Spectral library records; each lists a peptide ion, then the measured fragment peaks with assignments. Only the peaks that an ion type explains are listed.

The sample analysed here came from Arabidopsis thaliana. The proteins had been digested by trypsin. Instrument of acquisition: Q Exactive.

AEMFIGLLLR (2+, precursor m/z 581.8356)
173.092 29 a2
175.119 9 y1
199.180 2 LL-CO internal
201.087 41 b2
227.175 2 LL internal
233.095 1 EM-CO internal
251.121 20 MF-CO internal
261.089 3 EM internal
271.174 4 y2-NH3
279.115 11 MF internal
284.196 3 IGL internal
288.203 4 y2
314.116 2 b3-H2O
332.127 25 b3
384.260 2 y3-NH3
397.277 2 IGLL internal
401.288 7 y3
408.157 2 EMF internal
451.201 7 a4
479.196 6 b4
514.373 8 y4
554.369 2 y5-NH3
571.392 100 y5
684.475 81 y6
831.544 69 y7
962.584 58 y8
1073.608 2 y9-H2O
P(correct): 99%

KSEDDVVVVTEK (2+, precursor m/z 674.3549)
147.112 20 y1
199.108 7 b2-NH3
201.123 10 VT internal
258.144 22 y2-H2O
276.155 18 y2
377.201 59 y3
429.234 6 VVTE internal
447.136 7 SEDD internal
460.205 11 b4
476.271 26 y4
557.213 7 b5-H2O
575.337 26 y5
665.842 88 parent-NH3++
773.362 31 b7
773.486 13 y7
872.430 46 b8
888.507 22 y8
1132.571 28 y10
1201.587 14 b11
1219.603 100 y11
P(correct): 99%

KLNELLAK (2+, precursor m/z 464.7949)
147.111 62 y1
218.149 51 y2
331.233 26 y3
444.318 14 y4
456.282 100 parent-NH3++
468.246 15 b4-NH3
573.355 16 y5
581.324 25 b5-NH3
598.355 18 b5
669.389 30 y6-H2O
687.398 79 y6
782.477 27 b7
800.489 96 y7
P(correct): 99%

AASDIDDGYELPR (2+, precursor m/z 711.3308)
143.081 8 b2
175.071 2 SD-CO internal
175.119 5 y1
203.066 4 SD internal
211.144 2 LP internal
230.112 3 b3
255.144 3 y2-NH3
256.092 3 ASD-H2O internal
272.171 21 y2
274.102 5 ASD internal
316.150 3 SDI internal
327.129 8 b4-H2O
344.142 2 DID internal
345.139 15 b4
385.254 13 y3
387.187 3 ASDI internal
430.229 8 a5
431.176 3 SDID internal
440.211 3 b5-H2O
458.224 4 b5
514.298 12 y4
539.260 4 y9++
573.253 2 b6
677.362 7 y5
702.331 6 parent-H2O++
734.382 35 y6
849.407 35 y7
946.428 6 y8-H2O
964.433 100 y8
1059.499 2 y9-H2O
1077.518 28 y9
1192.548 19 y10
1261.573 2 y11-H2O
1279.578 23 y11
P(correct): 99%

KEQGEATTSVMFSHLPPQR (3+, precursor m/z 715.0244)
240.134 8 b2-H2O
374.214 8 y6++
400.229 8 y3
497.283 100 y4
556.781 9 y9++
610.366 24 y5
709.347 32 parent-NH3+++
747.429 14 y6
758.344 20 b14-H2O++
767.354 33 b14++
786.402 11 y14++
823.893 35 b15++
834.454 18 y7
879.428 21 y16++
914.413 10 b9-H2O
934.941 9 y17-NH3++
943.456 10 y17++
981.523 19 y8
1007.976 15 y18++
1031.491 14 b10
1112.568 11 y9
1162.532 10 b11
1378.617 8 b13-H2O
1396.640 14 b13
P(correct): 99%

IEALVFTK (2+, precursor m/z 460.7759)
147.112 8 y1
157.133 7 AL-CO internal
185.128 5 AL internal
185.164 3 LV-CO internal
201.086 5 EA internal
213.159 2 LV internal
215.138 60 a2
230.149 4 y2-H2O
243.133 37 b2
248.161 24 y2
284.196 15 ALV internal
296.157 3 b3-H2O
314.170 18 b3
348.191 3 VFT internal
395.227 47 y3
413.238 5 EALV internal
494.296 23 y4
607.376 18 y5
660.403 3 y6-H2O
678.415 100 y6
789.445 13 y7-H2O
807.458 71 y7
P(correct): 99%